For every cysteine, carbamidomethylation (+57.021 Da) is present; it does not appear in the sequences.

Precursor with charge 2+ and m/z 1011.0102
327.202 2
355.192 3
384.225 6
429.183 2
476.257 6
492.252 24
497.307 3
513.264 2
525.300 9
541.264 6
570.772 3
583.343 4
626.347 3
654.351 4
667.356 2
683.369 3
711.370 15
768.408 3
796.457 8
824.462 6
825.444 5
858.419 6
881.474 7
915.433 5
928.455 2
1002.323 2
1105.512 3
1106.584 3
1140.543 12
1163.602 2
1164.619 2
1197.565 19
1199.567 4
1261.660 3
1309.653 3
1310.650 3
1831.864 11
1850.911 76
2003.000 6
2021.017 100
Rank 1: GLP(+15.99)GALGEIGPQGPPGDP(+15.99)GFR
Est. probability: 25%
Alternatives: GLP(+15.99)GALGEIGPQGPP(+15.99)GDPGFR (prob. 10%); another sequence or form (prob. 65%)
The peaks do not settle the modification site.
Precursor neutral mass: 2020.006 Da
Peak labels (best match): 2021.017 -> p, 1850.911 -> y19, 492.252 -> y4, 1197.565 -> y12, 711.370 -> b8, 1140.543 -> y11, 525.300 -> b6, 796.457 -> a9, 881.474 -> b10, 858.419 -> y8, 541.264 -> int(P(+15.99)GALGE), 824.462 -> b9, 915.433 -> y9, 1310.650 -> y13, 1106.584 -> b12, 497.307 -> a6, 683.369 -> a8, 570.772 -> y11++, 1163.602 -> b13

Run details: Sample organism: Mus musculus. Sample conditions: material: sperm from caudal epididymis; time: 8 weeks old; multiplexed genotypes: Tmem232 knockout and wild type. The enzyme used for digestion was trypsin. The peptides were measured on timsTOF Pro. These are deconvoluted peaks, so an ion of higher charge, the precursor included, can appear at its 1+ m/z.